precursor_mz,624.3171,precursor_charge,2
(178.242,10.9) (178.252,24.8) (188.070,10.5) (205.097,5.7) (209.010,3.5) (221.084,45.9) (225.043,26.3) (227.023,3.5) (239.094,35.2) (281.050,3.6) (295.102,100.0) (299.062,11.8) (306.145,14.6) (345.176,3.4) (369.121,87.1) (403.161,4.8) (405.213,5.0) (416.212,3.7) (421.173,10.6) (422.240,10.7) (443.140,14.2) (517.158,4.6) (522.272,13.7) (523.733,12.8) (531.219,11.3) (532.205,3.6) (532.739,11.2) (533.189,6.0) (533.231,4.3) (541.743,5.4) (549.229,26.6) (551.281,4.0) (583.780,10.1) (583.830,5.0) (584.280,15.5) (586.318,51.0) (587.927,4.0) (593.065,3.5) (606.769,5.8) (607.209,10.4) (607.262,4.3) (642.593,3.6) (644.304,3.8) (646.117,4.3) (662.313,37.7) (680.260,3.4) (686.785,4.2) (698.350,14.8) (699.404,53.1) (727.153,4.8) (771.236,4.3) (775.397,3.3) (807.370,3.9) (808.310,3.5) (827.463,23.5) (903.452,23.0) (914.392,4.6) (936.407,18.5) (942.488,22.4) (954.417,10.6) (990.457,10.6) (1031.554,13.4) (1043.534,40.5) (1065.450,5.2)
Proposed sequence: SEKAGIIQDTW, probability 99%
Mods: none; Calculated monoisotopic mass: 1246.6194 Da; Share of listed intensity explained: 38%; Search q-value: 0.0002; From protein: Ribosome-binding protein 1 (RRBP1, Q9P2E9); Observed mass: 1246.620 Da; Stretches of unproven order: S1-E2
Labelled peaks:
(178.242,10.9) [unassigned] (178.252,24.8) [unassigned] (188.070,10.5) [unassigned] (205.097,5.7) [y(1)] (209.010,3.5) [unassigned] (221.084,45.9) [unassigned] (225.043,26.3) [unassigned] (227.023,3.5) [unassigned] (239.094,35.2) [unassigned] (281.050,3.6) [unassigned] (295.102,100.0) [unassigned] (299.062,11.8) [unassigned] (306.145,14.6) [y(2)] (345.176,3.4) [b(3)] (369.121,87.1) [unassigned] (403.161,4.8) [y(3)-18] (405.213,5.0) [unassigned] (416.212,3.7) [b(4)] (421.173,10.6) [y(3)] (422.240,10.7) [unassigned] (443.140,14.2) [unassigned] (517.158,4.6) [unassigned] (522.272,13.7) [b(10)^2] (523.733,12.8) [unassigned] (531.219,11.3) [y(4)-18] (532.205,3.6) [y(4)-17] (532.739,11.2) [unassigned] (533.189,6.0) [unassigned] (533.231,4.3) [unassigned] (541.743,5.4) [unassigned] (549.229,26.6) [y(4)] (551.281,4.0) [unassigned] (583.780,10.1) [unassigned] (583.830,5.0) [unassigned] (584.280,15.5) [unassigned] (586.318,51.0) [b(6)] (587.927,4.0) [unassigned] (593.065,3.5) [unassigned] (606.769,5.8) [unassigned] (607.209,10.4) [unassigned] (607.262,4.3) [unassigned] (642.593,3.6) [unassigned] (644.304,3.8) [y(5)-18] (646.117,4.3) [unassigned] (662.313,37.7) [y(5)] (680.260,3.4) [unassigned] (686.785,4.2) [unassigned] (698.350,14.8) [unassigned] (699.404,53.1) [b(7)] (727.153,4.8) [unassigned] (771.236,4.3) [unassigned] (775.397,3.3) [y(6)] (807.370,3.9) [unassigned] (808.310,3.5) [unassigned] (827.463,23.5) [b(8)] (903.452,23.0) [y(8)] (914.392,4.6) [unassigned] (936.407,18.5) [unassigned] (942.488,22.4) [b(9)] (954.417,10.6) [unassigned] (990.457,10.6) [unassigned] (1031.554,13.4) [y(9)] (1043.534,40.5) [b(10)] (1065.450,5.2) [unassigned]

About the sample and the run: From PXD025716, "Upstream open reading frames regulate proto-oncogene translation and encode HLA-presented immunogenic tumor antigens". Sampled organism(s): Homo sapiens. Digestion: none; peptides measured without protease treatment. Dissociation method: CID.